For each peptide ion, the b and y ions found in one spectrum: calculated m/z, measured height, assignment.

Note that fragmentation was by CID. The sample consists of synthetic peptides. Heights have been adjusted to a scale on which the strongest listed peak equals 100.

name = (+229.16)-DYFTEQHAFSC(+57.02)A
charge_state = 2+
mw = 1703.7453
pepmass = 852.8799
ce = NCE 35
ProductMz	norm. int. %	label
345.197	7	b(1)
346.645	2	y(6)^2+
484.186	1	y(4)
525.719	1	y(9)^2+
575.772	15	b(7)^2+
611.291	15	b(8)^2+
655.329	6	b(3)
684.825	15	b(9)^2+
692.282	3	y(6)
728.341	7	b(10)^2+
756.377	2	b(4)
808.356	47	b(11)^2+
820.341	100	y(7)
885.419	6	b(5)
1013.478	13	b(6)
1150.537	5	b(7)
1221.574	4	b(8)
1360.563	2	y(11)

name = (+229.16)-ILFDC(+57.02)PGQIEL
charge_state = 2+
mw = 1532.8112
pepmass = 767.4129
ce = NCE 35
ProductMz	norm. int. %	label
261.145	8	y(2)
343.254	11	b(1)
374.229	15	y(3)
456.338	11	b(2)
502.287	2	y(4)
603.407	11	b(3)
656.361	58	y(6)
718.434	18	b(4)
816.392	10	y(7)
878.464	100	b(5)
931.419	6	y(8)
1032.539	6	b(7)
1078.487	6	y(9)
1160.597	55	b(8)
1191.571	5	y(10)
1273.681	48	b(9)

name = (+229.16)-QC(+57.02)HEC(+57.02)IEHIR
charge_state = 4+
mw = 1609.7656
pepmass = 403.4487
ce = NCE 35
ProductMz	norm. int. %	label
175.119	26	y(1)
213.135	28	y(3)^2+
276.478	1	y(6)^3+
277.656	4	y(4)^2+
288.203	60	y(2)
319.492	1	y(7)^3+
328.163	25	b(3)^2+
334.198	3	y(5)^2+
358.229	15	b(1)
365.178	15	y(8)^3+
392.684	36	b(4)^2+
414.213	10	y(6)^2+
418.522	4	y(9)^3+
425.262	76	y(3)
441.864	25	b(8)^3+
472.699	100	b(5)^2+
478.735	21	y(7)^2+
479.559	8	b(9)^3+
518.259	24	b(2)
529.241	39	b(6)^2+
547.264	19	y(8)^2+
554.305	24	y(4)
593.763	57	b(7)^2+
655.318	6	b(3)
662.292	6	b(8)^2+
667.389	6	y(5)
784.361	4	b(4)
827.419	1	y(6)

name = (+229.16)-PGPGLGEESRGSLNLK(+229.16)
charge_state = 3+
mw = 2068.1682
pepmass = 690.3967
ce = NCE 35
ProductMz	norm. int. %	label
376.276	18	y(1)
384.244	11	b(2)
489.360	11	y(2)
538.319	6	b(4)
552.340	100	y(8)^2+
603.403	17	y(3)
605.325	15	b(10)^2+
616.862	34	y(9)^2+
633.836	4	b(11)^2+
651.403	14	b(5)
677.352	1	b(12)^2+
708.424	6	b(6)
709.894	7	y(11)^2+
716.487	7	y(4)
766.436	3	y(12)^2+
790.915	11	b(14)^2+
794.946	4	y(13)^2+
803.519	4	y(5)
837.467	18	b(7)
843.473	32	y(14)^2+
847.457	6	b(15)^2+
860.540	18	y(6)
871.984	17	y(15)^2+
966.509	31	b(8)
1053.541	4	b(9)
1103.673	1	y(8)

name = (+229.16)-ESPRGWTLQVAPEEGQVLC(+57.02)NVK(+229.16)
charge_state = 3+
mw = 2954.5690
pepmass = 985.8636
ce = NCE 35
ProductMz	norm. int. %	label
350.203	1	b(4)^2+
359.213	4	b(1)
375.212	1	y(4)^2+
376.276	27	y(1)
378.714	1	b(5)^2+
446.245	4	b(2)
471.753	1	b(6)^2+
475.344	14	y(2)
522.277	3	b(7)^2+
543.298	1	b(3)
578.819	7	b(8)^2+
589.387	24	y(3)
638.350	1	y(9)^2+
642.849	66	b(9)^2+
692.383	60	b(10)^2+
699.399	4	b(4)
727.901	99	b(11)^2+
749.418	68	y(4)
751.398	57	y(11)^2+
756.420	2	b(5)
776.428	7	b(12)^2+
786.916	13	y(12)^2+
840.949	22	b(13)^2+
862.502	100	y(5)
900.480	1	y(14)^2+
905.470	71	b(14)^2+
933.981	13	b(15)^2+
942.500	14	b(6)
961.570	30	y(6)
998.010	45	b(16)^2+
1043.547	3	b(7)
1047.545	89	b(17)^2+
1089.629	11	y(7)
1100.585	1	y(17)^2+
1104.087	59	b(18)^2+
1129.096	5	y(18)^2+
1146.650	45	y(8)
1156.631	12	b(8)
1184.102	19	b(19)^2+
1207.147	2	y(19)^2+
1241.123	33	b(20)^2+
1255.673	12	y(20)^2+
1275.693	21	y(9)
1284.690	19	b(9)
1290.658	35	b(21)^2+
1299.189	25	y(21)^2+
1383.758	29	b(10)
1404.735	5	y(10)
1454.795	67	b(11)
1501.788	68	y(11)
1572.825	15	y(12)
1671.894	3	y(13)
1680.891	3	b(13)
1809.933	2	b(14)
1866.955	1	b(15)
1995.013	1	b(16)

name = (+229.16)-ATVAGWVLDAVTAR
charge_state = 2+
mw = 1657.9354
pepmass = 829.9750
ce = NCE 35
ProductMz	norm. int. %	label
301.207	12	b(1)
347.204	2	y(3)
402.255	25	b(2)
446.272	2	y(4)
501.323	31	b(3)
517.309	100	y(5)
544.298	3	y(10)^2+
572.361	31	b(4)
629.382	29	b(5)
632.336	9	y(6)
745.420	13	y(7)
815.461	24	b(6)
844.489	15	y(8)
914.530	31	b(7)
1027.614	13	b(8)
1030.568	15	y(9)
1087.589	50	y(10)
1142.641	77	b(9)
1158.627	48	y(11)
1213.678	9	b(10)
1257.695	17	y(12)
1312.746	8	b(11)
1358.743	26	y(13)
1413.794	3	b(12)
1484.831	5	b(13)

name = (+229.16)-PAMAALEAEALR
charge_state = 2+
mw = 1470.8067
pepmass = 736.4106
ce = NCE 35
ProductMz	norm. int. %	label
288.203	2	y(2)
344.685	14	y(6)^2+
359.240	18	y(3)
398.260	20	b(2)
401.227	7	y(7)^2+
472.264	9	y(9)^2+
488.283	9	y(4)
529.301	32	b(3)
537.784	5	y(10)^2+
559.320	39	y(5)
573.303	5	y(11)^2+
600.338	34	b(4)
671.375	100	b(5)
688.362	43	y(6)
784.459	25	b(6)
801.446	36	y(7)
872.484	27	y(8)
913.501	39	b(7)
943.521	36	y(9)
984.539	27	b(8)
1074.561	14	y(10)
1113.581	27	b(9)
1145.598	9	y(11)
1184.618	16	b(10)
1297.702	18	b(11)

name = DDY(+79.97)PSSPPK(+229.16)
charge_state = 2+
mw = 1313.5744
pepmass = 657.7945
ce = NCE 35
ProductMz	norm. int. %	label
376.276	7	y(1)
473.328	8	y(2)
474.091	29	b(3)
542.768	10	y(7)^2+
570.381	100	y(3)
571.144	27	b(4)
600.281	2	y(8)^2+
744.445	2	y(5)
745.208	22	b(6)
841.498	38	y(6)
842.260	18	b(7)

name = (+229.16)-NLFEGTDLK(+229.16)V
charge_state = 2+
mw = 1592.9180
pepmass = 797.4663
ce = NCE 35
ProductMz	norm. int. %	label
344.213	26	b(1)
457.297	29	b(2)
475.344	15	y(2)
569.321	2	y(8)^2+
588.428	100	y(3)
604.366	29	b(3)
703.455	10	y(4)
733.408	47	b(4)
738.927	61	b(9)^2+
790.430	6	b(5)
804.503	3	y(5)
861.524	49	y(6)
891.477	8	b(6)
990.567	28	y(7)
1006.504	95	b(7)
1119.588	13	b(8)
1137.635	38	y(8)
1250.719	14	y(9)

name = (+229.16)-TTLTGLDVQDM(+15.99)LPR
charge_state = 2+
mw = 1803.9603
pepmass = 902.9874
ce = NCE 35
ProductMz	norm. int. %	label
532.291	50	y(4)
545.350	25	b(3)
646.397	25	b(4)
703.419	12	b(5)
816.503	25	b(6)
874.445	75	y(7)
931.530	100	b(7)
989.472	12	y(8)
1159.578	25	y(10)
1260.625	25	y(11)
1273.684	100	b(10)

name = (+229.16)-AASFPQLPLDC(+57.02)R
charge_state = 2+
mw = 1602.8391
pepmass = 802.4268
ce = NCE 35
ProductMz	norm. int. %	label
301.207	14	b(1)
335.150	97	y(2)
372.244	18	b(2)
450.177	2	y(3)
459.276	33	b(3)
606.345	58	b(4)
660.313	34	y(5)
703.398	2	b(5)
773.397	10	y(6)
831.456	29	b(6)
901.456	3	y(7)
944.540	60	b(7)
998.509	92	y(8)
1145.577	16	y(9)
1154.677	6	b(9)
1232.609	21	y(10)
1269.704	100	b(10)
1303.646	18	y(11)
1429.735	4	b(11)